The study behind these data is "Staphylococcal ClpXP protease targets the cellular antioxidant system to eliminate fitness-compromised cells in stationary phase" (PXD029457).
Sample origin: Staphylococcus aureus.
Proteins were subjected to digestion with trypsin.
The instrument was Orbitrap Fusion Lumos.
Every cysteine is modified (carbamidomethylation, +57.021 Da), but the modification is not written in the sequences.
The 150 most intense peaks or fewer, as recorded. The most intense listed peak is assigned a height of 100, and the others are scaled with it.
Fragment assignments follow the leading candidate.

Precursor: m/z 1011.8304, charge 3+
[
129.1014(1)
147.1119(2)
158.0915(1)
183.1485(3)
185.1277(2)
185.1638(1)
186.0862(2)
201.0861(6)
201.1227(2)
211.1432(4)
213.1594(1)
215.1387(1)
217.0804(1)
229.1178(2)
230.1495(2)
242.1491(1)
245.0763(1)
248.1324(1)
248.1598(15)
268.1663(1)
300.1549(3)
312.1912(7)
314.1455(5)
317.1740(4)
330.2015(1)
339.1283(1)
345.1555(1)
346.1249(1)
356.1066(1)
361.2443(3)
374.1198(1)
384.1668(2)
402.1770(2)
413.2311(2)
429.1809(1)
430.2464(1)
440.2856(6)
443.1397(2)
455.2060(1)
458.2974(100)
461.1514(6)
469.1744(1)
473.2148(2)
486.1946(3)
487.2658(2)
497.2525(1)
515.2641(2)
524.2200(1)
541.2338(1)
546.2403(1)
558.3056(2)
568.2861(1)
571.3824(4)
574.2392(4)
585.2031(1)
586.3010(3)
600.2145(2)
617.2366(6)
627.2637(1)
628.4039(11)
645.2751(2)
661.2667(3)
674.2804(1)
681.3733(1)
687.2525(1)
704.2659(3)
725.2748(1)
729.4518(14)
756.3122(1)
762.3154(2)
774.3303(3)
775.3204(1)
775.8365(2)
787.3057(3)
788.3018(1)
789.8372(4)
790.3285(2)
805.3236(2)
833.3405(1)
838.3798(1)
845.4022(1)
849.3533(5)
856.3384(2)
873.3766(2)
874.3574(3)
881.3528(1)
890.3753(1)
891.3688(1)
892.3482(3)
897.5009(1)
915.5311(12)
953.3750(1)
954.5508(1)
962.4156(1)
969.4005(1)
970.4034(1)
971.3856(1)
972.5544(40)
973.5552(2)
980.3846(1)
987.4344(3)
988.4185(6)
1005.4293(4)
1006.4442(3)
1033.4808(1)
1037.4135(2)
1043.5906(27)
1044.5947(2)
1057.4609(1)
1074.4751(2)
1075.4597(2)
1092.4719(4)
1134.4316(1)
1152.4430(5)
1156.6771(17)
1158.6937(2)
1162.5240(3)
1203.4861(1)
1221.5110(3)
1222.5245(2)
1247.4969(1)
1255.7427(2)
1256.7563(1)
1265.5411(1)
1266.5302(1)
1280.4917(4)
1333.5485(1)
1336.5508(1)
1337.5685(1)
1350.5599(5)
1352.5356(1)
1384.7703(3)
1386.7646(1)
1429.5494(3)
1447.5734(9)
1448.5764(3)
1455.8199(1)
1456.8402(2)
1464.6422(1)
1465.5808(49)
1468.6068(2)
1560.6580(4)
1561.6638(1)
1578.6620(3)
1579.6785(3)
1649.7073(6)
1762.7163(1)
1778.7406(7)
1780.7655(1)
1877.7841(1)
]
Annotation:
147.1119	y1
248.1598	y2
361.2443	y3
458.2974	y4
571.3824	y5
628.4039	y6
729.4518	y7
915.5311	y8
972.5544	y9
1043.5906	y10
1156.6771	y11
1255.7427	y12
1384.7703	y13
1455.8199	y14
186.0862	b2
314.1455	b3
429.1809	b4
486.1946	b5
617.2366	b6
704.2659	b7
805.3236	b8
892.3482	b9
1005.4293	b10
1092.4719	b11
1221.5110	b12
1350.5599	b13
1465.5808	b14
1578.6620	b15
1649.7073	b16
1778.7406	b17
1877.7841	b18
129.1014	y1-H2O
230.1495	y2-H2O
440.2856	y4-H2O
954.5508	y9-H2O
469.1744	b5-NH3
600.2145	b6-NH3
687.2525	b7-NH3
787.3057	b8-H2O
987.4344	b10-H2O
988.4185	b10-NH3
1203.4861	b12-H2O
1447.5734	b14-H2O
1560.6580	b15-H2O
158.0915	a2
183.1485	internal IP-CO
185.1277	internal IA
185.1638	internal VI-CO
201.0861	internal AE
201.1227	internal SL
211.1432	internal IP
213.1594	internal VI
215.1387	internal LT
217.0804	internal SE
229.1178	internal DI
242.1491	internal IAG
245.0763	internal ED
268.1663	internal GIP
300.1549	internal DIA
312.1912	internal PLT
345.1555	internal GWT
346.1249	internal SEE
356.1066	internal EED-H2O
374.1198	internal EED
402.1770	internal GWTG
461.1514	internal SEED
973.5552	y9 isotope
1044.5947	y10 isotope
1222.5245	b12 isotope
1256.7563	y12 isotope
1448.5764	b14-H2O isotope
1561.6638	b15-H2O isotope
1579.6785	b15 isotope
Interpretation: NAQN(deam)GMSTSLSEEDIAEVIAGWTGIPLTK (95%)
Calculated mass: 3032.4648 Da | Mass error: +1.5 ppm | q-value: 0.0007 | Protein match: ATP-dependent Clp protease ATP-binding subunit ClpC (clpC, Q99W78) | Residues: 462-490 | Observed mass: 3032.469 Da